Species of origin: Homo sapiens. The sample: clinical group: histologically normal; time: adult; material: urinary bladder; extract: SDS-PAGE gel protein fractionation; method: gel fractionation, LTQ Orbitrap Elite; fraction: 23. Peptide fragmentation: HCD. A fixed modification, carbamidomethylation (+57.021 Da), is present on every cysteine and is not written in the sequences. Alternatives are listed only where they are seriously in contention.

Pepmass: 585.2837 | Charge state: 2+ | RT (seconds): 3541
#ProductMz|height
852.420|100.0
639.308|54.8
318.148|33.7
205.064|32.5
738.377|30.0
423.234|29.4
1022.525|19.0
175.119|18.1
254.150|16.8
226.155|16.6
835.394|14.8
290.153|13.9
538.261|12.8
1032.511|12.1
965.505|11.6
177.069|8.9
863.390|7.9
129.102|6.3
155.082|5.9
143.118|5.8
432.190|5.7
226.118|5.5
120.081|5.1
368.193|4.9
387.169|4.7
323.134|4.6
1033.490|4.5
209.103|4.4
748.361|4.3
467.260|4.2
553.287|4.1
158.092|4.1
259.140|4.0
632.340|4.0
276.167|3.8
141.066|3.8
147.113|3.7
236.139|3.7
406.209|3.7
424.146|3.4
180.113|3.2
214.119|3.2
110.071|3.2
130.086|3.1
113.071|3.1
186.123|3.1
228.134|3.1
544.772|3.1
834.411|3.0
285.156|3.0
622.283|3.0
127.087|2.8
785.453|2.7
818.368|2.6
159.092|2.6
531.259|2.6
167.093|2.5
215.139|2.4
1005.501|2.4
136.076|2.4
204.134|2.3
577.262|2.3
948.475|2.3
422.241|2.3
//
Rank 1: M[Oxidation]GINVTDFTR
Confidence in the match: almost certain
PTMs: oxidation on M1
Molecular formula: C49H80N14O17S
Mass error: -1.5 ppm
Cleavages seen: 9 of 9
Organism: Homo sapiens
Residues the ladder does not order: none
Fragment annotation: 120.081 = imm(F) | 141.066 = b2-CH4SO | 158.092 = y1-NH3 | 175.119 = y1 | 177.069 = a2 | 186.123 = internal NV-CO | 205.064 = b2 | 214.119 = internal NV | 228.134 = internal IN | 254.150 = b3-CH4SO | 259.140 = y2-NH3 | 276.167 = y2 | 285.156 = internal GIN | 290.153 = a3 | 318.148 = b3 | 368.193 = b4-CH4SO | 406.209 = y3-NH3 | 423.234 = y3 | 432.190 = b4 | 467.260 = b5-CH4SO | 531.259 = b5 | 538.261 = y4 | 553.287 = precursor-CH4SO^2+ | 622.283 = y5-NH3 | 639.308 = y5 | 738.377 = y6 | 834.411 = y7-H2O | 835.394 = y7-NH3 | 852.420 = y7 | 948.475 = y8-NH3 | 965.505 = y8 | 1005.501 = y9-NH3 | 1022.525 = y9